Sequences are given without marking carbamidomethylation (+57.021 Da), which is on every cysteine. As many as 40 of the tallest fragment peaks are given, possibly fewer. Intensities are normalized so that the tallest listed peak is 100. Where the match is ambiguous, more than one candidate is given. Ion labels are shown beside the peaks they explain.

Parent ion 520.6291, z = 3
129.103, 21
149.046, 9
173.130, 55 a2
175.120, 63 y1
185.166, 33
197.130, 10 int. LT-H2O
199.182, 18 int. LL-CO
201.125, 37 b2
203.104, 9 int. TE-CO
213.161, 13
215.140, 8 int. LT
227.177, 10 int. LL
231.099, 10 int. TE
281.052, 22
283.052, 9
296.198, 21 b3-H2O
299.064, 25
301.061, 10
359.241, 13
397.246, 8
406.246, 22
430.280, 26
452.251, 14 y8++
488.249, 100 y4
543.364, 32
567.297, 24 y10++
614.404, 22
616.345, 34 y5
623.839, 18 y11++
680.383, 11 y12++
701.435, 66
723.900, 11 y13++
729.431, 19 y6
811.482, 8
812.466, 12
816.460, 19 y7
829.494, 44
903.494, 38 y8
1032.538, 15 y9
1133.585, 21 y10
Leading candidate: ISLLTESSLKPTDR
Estimated confidence: 99%
Elemental formula: C67H118N18O24
Monoisotopic mass: 1558.8566 Da
Backbone bonds with an ion: 11 of 13
Source protein: Protein-glutamine gamma-glutamyltransferase 4 (TGM4, P49221)
Organism: Homo sapiens
Observed mass: 1558.865 Da

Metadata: The sample derives from Homo sapiens. Fragmented by HCD.